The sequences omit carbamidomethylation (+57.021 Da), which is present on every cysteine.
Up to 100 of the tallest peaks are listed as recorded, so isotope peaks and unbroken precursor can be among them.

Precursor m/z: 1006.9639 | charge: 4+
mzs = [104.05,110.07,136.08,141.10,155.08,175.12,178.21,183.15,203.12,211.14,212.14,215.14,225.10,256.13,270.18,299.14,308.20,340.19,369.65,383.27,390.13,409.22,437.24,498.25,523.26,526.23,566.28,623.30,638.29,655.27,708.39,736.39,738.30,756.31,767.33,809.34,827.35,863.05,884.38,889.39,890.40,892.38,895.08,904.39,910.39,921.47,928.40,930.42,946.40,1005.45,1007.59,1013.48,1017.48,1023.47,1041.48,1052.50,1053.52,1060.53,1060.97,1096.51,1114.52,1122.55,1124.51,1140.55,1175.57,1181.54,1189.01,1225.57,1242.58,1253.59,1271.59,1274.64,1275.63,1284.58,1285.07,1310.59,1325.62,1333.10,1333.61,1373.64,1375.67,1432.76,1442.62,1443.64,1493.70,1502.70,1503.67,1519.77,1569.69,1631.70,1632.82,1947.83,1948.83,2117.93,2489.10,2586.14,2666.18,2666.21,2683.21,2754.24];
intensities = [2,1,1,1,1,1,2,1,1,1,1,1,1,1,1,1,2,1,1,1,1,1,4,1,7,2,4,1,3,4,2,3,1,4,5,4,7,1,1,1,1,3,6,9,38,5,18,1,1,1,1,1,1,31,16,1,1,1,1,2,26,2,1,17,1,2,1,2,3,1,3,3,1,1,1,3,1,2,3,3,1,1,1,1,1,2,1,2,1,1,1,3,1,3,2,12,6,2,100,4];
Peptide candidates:
1. HSTAEETATLVMAPPLEEGLGGAMEEMQPLHEDNFSR, probability 99%
Mods: none; Share of listed intensity explained: 85%; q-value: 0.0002; Neutral mass: 4023.826 Da
Marked peaks: imm. M (104.05), imm. H (110.07), y1 (175.12), internal PL-CO (183.15), internal PL (211.14), internal TL (215.14), b2 (225.10), internal PPL (308.20), internal PLE (340.19), b7-H2O++ (369.65), internal MEE (390.13), y3 (409.22), internal PPLE (437.24), y4 (523.26), b5 (526.23), internal PPLEE (566.28), internal PPLEEG (623.30), y5 (638.29), b6 (655.27), b7-H2O (738.30), b7 (756.31), y6 (767.33), b8-H2O (809.34), b8 (827.35), y24+++ (895.08), y7 (904.39), b9-H2O (910.39), b9 (928.40), a10 (1013.48), y8 (1017.48), b10-H2O (1023.47), b10 (1041.48), y9 (1114.52), b11-H2O (1122.55), b11 (1140.55), y10-NH3 (1225.57), y10 (1242.58), b12-H2O (1253.59), b12 (1271.59), y23-H2O++ (1284.58), y24-H2O++ (1333.10), y11 (1373.64), y13 (1631.70), y17 (1947.83), y17 13C (1948.83), y19 (2117.93), y22 (2489.10), y23 (2586.14), y24-NH3 (2666.18), y24 (2683.21), y25 (2754.24)

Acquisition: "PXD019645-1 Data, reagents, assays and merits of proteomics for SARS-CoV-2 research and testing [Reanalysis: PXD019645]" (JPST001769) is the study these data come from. Cleavage enzyme: trypsin. The mass spectrometer used for acquisition was Orbitrap Fusion Lumos.